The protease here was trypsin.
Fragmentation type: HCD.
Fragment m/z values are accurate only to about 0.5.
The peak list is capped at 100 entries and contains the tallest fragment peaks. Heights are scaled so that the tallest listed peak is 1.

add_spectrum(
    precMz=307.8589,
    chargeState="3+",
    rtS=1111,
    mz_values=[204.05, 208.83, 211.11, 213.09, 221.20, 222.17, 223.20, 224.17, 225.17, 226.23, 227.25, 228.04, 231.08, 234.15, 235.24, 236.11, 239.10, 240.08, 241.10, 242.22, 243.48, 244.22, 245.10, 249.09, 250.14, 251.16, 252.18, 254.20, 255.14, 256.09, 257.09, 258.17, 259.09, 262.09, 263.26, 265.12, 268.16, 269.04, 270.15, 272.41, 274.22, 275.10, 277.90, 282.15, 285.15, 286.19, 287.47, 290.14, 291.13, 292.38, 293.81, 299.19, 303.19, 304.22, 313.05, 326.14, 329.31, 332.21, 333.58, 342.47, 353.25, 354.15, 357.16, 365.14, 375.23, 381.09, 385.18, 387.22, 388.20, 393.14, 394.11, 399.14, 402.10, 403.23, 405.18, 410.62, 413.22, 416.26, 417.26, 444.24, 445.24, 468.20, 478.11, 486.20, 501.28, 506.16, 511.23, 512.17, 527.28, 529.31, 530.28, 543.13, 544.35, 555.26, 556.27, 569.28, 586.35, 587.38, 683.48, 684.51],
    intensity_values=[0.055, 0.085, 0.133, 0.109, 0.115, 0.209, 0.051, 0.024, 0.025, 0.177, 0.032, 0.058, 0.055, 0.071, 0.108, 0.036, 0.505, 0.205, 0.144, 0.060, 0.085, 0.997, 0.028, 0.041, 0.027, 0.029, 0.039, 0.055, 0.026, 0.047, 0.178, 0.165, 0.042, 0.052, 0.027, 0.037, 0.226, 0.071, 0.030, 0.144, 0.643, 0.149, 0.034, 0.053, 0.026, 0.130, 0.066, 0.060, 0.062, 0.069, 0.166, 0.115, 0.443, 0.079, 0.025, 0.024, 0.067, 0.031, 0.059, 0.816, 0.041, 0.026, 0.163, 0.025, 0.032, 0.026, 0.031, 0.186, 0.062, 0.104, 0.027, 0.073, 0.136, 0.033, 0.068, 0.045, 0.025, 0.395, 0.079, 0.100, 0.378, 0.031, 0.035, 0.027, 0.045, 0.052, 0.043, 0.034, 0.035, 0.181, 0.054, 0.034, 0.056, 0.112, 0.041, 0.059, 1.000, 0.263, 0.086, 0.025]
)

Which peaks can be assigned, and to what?
y2 +KR	303.19
y3 +L	416.26
y3^2	208.83
y4 +L	529.31
y5 +G	586.35
y5^2	293.81
y6 +P	683.48
y6^2	342.47
y7^3 +H	274.22
b2 +TH	239.10
b4 +PG	393.14
y2-NH3	286.19
a2	211.11
b4 iso1	394.11
y3 iso1	417.26
y4 iso1	530.28
y5 iso1	587.38
y6 iso1	684.51

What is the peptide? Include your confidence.
THPGLLKR, probability 99%

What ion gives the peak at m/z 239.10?
The peak at m/z 239.10 is b2: the first 2 residues (TH), charge 1+.